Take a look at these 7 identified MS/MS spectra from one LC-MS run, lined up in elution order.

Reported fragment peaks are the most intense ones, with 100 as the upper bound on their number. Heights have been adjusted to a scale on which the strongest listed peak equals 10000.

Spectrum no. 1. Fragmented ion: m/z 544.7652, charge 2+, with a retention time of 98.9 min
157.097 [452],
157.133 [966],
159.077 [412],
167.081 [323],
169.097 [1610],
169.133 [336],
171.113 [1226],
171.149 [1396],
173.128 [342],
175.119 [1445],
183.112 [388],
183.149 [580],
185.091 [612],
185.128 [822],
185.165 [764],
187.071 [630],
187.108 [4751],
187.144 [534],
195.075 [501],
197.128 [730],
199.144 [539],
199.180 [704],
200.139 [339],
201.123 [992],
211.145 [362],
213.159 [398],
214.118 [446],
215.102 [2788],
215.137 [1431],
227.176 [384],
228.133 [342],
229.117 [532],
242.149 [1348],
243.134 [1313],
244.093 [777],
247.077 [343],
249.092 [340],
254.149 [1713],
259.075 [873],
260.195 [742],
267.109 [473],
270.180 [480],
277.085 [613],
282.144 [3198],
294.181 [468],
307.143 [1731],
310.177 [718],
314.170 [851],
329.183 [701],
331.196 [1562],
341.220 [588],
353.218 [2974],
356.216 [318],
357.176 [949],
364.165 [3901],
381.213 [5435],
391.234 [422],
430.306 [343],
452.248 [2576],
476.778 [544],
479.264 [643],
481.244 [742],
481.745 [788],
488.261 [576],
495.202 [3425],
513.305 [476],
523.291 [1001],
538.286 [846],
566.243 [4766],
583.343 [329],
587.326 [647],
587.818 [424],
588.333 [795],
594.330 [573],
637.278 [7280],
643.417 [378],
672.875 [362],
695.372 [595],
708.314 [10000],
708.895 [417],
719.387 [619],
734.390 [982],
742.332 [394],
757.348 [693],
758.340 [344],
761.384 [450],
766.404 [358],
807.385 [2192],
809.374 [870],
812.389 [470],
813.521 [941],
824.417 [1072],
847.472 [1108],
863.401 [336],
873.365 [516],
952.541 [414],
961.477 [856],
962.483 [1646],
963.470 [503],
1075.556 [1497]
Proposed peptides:
1. (-17.03)-QAVVAAAMGC(+57.02)K (99%)
Labelled peaks:
- 171.11: internal AV
- 171.15: internal VV-CO
- 199.14: internal VV
- 214.12: internal AAA
- 242.15: internal VAA
- 254.15: a3
- 270.18: internal AVV
- 282.14: b3
- 307.14: y2
- 341.22: internal AVVA
- 353.22: a4
- 364.17: y3
- 381.21: b4
- 452.25: b5
- 495.20: y4
- 523.29: b6
- 566.24: y5
- 594.33: b7
- 637.28: y6
- 708.31: y7
- 807.39: y8

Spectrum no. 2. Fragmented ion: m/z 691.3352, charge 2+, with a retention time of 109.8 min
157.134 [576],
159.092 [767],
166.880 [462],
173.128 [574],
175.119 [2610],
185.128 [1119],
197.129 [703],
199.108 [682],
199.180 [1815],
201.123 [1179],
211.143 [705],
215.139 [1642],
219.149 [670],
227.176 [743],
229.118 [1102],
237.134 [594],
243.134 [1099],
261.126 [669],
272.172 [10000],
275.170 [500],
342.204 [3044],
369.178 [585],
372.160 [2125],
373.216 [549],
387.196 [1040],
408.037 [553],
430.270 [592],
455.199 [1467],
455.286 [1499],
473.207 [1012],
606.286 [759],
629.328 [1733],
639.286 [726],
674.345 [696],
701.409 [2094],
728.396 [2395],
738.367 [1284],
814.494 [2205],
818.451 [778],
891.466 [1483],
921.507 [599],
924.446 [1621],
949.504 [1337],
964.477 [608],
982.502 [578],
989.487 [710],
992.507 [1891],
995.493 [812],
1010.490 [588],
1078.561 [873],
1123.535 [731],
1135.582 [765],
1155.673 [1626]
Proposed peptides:
1. ELM(+15.99)TYVLEDPR (99%)
Labelled peaks:
- 175.12: y1
- 215.14: a2
- 243.13: b2
- 261.13: internal LM(+15.99)
- 272.17: y2
- 342.20: internal VLE
- 372.16: b3-H2O
- 387.20: y3
- 473.21: b4-H2O
- 629.33: y5
- 728.40: y6
- 891.47: y7
- 992.51: y8

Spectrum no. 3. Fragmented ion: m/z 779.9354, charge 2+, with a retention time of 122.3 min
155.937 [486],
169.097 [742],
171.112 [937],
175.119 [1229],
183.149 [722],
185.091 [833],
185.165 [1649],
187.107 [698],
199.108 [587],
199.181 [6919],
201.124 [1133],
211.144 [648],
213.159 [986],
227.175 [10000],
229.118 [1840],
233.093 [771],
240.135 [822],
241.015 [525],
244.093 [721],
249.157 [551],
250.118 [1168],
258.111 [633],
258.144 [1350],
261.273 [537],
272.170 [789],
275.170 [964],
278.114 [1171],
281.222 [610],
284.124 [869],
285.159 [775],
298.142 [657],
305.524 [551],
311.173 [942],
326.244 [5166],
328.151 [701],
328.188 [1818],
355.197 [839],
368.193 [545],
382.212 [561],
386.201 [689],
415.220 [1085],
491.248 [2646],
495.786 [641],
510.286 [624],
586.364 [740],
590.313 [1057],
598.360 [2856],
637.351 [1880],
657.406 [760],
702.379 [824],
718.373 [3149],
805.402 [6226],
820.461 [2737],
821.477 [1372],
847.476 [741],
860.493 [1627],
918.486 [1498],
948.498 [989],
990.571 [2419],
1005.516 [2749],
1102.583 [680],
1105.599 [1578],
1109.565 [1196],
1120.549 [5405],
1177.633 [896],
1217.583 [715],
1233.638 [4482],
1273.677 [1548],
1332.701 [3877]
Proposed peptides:
1. IIVIDSISGAVSEQK (99%)
Labelled peaks:
- 169.10: internal VS-H2O
- 171.11: internal AV
- 185.17: internal IV-CO
- 187.11: internal VS
- 199.18: a2
- 201.12: internal SI
- 213.16: internal IV
- 227.18: b2
- 229.12: internal ID
- 258.14: y2-NH3
- 275.17: y2
- 326.24: b3
- 328.19: internal VID
- 386.20: y3-H2O
- 415.22: internal VIDS
- 491.25: y4
- 590.31: y5
- 718.37: y7
- 805.40: y8
- 918.49: y9
- 1005.52: y10
- 1120.55: y11
- 1233.64: y12
- 1332.70: y13

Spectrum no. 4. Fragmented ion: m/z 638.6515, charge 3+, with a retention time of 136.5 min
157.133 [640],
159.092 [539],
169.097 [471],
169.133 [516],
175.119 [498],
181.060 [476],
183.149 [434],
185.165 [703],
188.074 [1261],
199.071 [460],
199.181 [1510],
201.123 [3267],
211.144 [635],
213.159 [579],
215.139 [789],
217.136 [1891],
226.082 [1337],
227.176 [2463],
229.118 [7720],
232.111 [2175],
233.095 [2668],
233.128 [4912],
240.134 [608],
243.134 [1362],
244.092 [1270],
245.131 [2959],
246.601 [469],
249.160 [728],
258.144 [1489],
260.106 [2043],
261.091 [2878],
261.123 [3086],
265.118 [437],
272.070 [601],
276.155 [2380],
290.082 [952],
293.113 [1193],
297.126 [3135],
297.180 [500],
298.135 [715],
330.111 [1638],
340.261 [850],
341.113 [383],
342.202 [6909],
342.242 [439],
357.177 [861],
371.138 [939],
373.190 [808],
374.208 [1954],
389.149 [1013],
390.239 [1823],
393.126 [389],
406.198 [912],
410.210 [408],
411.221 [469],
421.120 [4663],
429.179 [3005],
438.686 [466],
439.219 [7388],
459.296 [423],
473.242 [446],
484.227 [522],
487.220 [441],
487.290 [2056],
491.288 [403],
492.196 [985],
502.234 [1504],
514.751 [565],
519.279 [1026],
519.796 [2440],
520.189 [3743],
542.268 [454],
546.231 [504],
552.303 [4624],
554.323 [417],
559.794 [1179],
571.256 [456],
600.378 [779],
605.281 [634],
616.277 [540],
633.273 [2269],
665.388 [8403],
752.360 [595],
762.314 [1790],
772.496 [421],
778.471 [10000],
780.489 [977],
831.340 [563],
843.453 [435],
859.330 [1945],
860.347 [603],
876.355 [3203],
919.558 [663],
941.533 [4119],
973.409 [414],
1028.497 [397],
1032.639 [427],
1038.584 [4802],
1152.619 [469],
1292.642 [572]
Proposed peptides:
1. MEC(+57.02)VLENPYILIYEK (99%)
Labelled peaks:
- 185.17: internal VL-CO
- 199.18: internal IL-CO
- 213.16: internal VL
- 215.14: internal LE-CO
- 226.08: internal EN-H2O
- 227.18: internal IL
- 232.11: internal C(+57.02)V-CO
- 233.10: a2
- 233.13: internal PY-CO
- 243.13: internal LE
- 244.09: internal EN
- 258.14: y2-H2O
- 260.11: internal C(+57.02)V
- 261.09: b2
- 261.12: internal PY
- 265.12: internal YE-CO
- 272.07: internal EC(+57.02)-H2O
- 276.16: y2
- 290.08: internal EC(+57.02)
- 293.11: internal YE
- 340.26: internal ILI
- 342.20: internal VLE
- 357.18: internal LEN
- 371.14: internal EC(+57.02)V-H2O
- 373.19: internal C(+57.02)VL
- 374.21: internal PYI
- 389.15: internal EC(+57.02)V
- 390.24: internal YIL
- 393.13: a3
- 406.20: internal IYE
- 421.12: b3
- 439.22: y3
- 487.29: internal PYIL
- 492.20: a4
- 502.23: internal EC(+57.02)VL
- 519.28: internal LIYE
- 519.80: y8^2
- 520.19: b4
- 552.30: y4
- 600.38: internal PYILI
- 605.28: a5
- 633.27: b5
- 665.39: y5
- 762.31: b6
- 778.47: y6
- 859.33: b7-NH3
- 876.36: b7
- 941.53: y7
- 973.41: b8
- 1038.58: y8
- 1152.62: y9

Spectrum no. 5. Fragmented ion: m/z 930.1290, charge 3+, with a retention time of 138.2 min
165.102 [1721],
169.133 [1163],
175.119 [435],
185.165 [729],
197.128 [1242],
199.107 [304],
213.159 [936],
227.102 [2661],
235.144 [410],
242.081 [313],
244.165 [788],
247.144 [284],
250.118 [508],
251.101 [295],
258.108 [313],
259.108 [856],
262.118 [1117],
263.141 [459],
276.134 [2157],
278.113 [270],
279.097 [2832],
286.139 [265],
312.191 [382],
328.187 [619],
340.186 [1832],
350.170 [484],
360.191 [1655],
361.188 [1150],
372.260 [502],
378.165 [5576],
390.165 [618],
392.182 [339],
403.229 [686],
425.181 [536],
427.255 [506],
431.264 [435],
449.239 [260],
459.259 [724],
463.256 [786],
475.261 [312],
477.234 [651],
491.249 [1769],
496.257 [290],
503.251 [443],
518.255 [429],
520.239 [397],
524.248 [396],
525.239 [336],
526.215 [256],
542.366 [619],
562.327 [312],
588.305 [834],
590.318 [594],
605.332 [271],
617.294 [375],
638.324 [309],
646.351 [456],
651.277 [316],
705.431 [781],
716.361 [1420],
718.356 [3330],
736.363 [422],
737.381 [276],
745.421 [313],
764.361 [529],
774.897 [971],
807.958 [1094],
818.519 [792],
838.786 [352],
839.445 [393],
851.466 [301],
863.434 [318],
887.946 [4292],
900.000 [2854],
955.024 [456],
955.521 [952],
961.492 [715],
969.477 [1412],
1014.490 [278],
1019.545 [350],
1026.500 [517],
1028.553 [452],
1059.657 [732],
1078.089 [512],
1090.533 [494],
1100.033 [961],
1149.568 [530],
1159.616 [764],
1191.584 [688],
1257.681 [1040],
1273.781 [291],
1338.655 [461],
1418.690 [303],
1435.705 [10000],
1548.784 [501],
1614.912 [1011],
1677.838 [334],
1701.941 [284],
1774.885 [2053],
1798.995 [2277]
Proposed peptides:
1. YDVIVFNYPEIPFTESEVKDVER (99%)
Labelled peaks:
- 175.12: y1
- 185.17: internal VI-CO
- 199.11: internal PE-CO
- 213.16: internal VI
- 227.10: internal PE
- 247.14: internal VF
- 250.12: internal NY-CO
- 251.10: a2
- 262.12: internal FN
- 278.11: internal NY
- 279.10: b2
- 328.19: internal DVI
- 340.19: internal PEI
- 350.17: a3
- 361.19: internal VFN
- 378.17: b3
- 390.17: internal YPE
- 403.23: y3
- 425.18: internal FNY
- 427.26: internal DVIV
- 459.26: internal IPFT
- 463.26: a4
- 491.25: b4
- 503.25: internal YPEI
- 518.26: y4
- 524.25: internal VFNY
- 562.33: a5
- 590.32: b5
- 646.35: y5
- 718.36: y12^2
- 737.38: b6
- 745.42: y6
- 774.90: y13^2
- 887.95: y15^2
- 961.49: y8
- 969.48: y16^2
- 1014.49: b8
- 1026.50: y17^2
- 1090.53: y9
- 1100.03: y18^2
- 1149.57: y19^2
- 1191.58: y10
- 1338.66: y11
- 1418.69: y12-NH3
- 1435.71: y12
- 1548.78: y13
- 1677.84: y14
- 1774.89: y15

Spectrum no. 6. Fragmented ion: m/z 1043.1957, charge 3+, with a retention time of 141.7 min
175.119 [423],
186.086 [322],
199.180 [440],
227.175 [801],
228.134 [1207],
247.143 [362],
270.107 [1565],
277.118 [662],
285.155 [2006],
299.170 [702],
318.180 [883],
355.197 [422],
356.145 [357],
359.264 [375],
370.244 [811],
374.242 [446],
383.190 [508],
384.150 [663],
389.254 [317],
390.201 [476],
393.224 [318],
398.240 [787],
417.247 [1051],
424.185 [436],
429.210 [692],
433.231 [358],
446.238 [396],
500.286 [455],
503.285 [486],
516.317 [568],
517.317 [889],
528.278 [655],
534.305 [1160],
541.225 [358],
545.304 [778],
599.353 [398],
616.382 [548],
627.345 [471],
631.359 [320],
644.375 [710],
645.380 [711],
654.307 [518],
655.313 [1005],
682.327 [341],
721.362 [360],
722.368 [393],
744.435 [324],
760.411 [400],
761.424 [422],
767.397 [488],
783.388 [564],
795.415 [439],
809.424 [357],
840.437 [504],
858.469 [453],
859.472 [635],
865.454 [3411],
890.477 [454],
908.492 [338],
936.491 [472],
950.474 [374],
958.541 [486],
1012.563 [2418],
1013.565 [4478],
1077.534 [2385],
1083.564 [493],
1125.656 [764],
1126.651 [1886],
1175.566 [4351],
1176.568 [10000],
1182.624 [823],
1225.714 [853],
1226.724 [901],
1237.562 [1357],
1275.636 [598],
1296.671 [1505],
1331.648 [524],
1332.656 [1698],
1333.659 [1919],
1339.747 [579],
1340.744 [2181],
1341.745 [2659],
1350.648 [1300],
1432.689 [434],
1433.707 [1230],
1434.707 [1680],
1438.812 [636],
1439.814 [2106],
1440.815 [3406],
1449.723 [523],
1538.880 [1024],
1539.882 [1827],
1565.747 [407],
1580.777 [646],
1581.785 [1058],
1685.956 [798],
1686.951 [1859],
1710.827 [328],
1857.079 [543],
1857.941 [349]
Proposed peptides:
1. EGIAHFPLAFVNPGDIVLC(+57.02)PDPAYPVYR (90%)
Labelled peaks:
- 175.12: y1
- 433.23: b8^2
- 534.31: y4
- 655.31: b6
- 783.39: b15^2
- 865.45: b8
- 908.49: a9
- 936.49: b9
- 1077.53: y9
- 1083.56: b10
- 1182.62: b11
- 1237.56: y10
- 1296.67: b12
- 1350.65: y11
- 1432.69: y12-NH3
- 1433.71: b14-NH3
- 1434.71: b14-NH3 isotope
- 1449.72: y12

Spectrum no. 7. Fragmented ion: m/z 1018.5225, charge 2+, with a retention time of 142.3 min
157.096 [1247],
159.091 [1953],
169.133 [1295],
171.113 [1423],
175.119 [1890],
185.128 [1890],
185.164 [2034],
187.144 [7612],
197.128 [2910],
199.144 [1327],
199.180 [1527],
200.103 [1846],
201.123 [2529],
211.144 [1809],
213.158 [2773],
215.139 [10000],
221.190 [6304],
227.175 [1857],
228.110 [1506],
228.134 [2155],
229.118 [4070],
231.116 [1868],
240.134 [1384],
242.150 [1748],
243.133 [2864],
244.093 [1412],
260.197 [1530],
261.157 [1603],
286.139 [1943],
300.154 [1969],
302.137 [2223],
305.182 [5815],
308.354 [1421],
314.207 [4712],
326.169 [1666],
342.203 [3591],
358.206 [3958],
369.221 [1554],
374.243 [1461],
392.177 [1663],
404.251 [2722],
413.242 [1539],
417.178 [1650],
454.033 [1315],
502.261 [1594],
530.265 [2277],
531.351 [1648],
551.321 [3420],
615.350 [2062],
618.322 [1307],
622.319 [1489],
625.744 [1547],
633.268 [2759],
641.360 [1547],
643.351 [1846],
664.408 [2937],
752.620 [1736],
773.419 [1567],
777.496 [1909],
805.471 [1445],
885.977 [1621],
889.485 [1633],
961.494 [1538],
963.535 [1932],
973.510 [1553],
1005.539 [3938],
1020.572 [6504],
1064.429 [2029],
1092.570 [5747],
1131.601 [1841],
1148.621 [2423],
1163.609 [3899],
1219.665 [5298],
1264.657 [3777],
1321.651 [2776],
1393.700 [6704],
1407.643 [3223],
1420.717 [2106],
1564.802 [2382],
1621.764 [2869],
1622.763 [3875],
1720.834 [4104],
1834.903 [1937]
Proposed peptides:
1. LDLMGIETASGSAC(+57.02)VSLALK (99%)
Labelled peaks:
- 201.12: a2
- 229.12: b2
- 260.20: y2
- 300.15: internal GIE
- 302.14: internal ETA
- 314.21: a3
- 342.20: b3
- 417.18: internal DLMG
- 530.27: b5
- 531.35: y5
- 615.35: a6
- 643.35: b6
- 773.42: y7-NH3
- 1005.54: y10
- 1092.57: y11
- 1163.61: y12
- 1264.66: y13
- 1393.70: y14
Probable second peptide in the scan: TIVMLEDAYHFVSDVIAQGGEILFVGTK (3+, m/z 1018.19): b2 215.14, y3 305.18, y4 404.25, y5 551.32, y10 1020.57, y12 1219.67, b14 1621.76, b15 1720.83

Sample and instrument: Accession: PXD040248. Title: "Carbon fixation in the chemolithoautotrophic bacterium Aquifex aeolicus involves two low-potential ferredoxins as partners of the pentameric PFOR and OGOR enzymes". Sample origin: Aquifex aeolicus. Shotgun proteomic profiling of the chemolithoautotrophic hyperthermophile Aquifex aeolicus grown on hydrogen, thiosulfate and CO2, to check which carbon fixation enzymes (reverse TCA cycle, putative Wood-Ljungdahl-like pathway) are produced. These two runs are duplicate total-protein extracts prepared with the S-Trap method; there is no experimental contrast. Sample conditions: strain: VF5; material: cells; medium: SME mineral medium with thiosulfate under H2/CO2; time: late exponential phase; extract: total protein extract (5% SDS), S-Trap digestion. Protease used: trypsin. How were the spectra acquired? On Q Exactive, using HCD.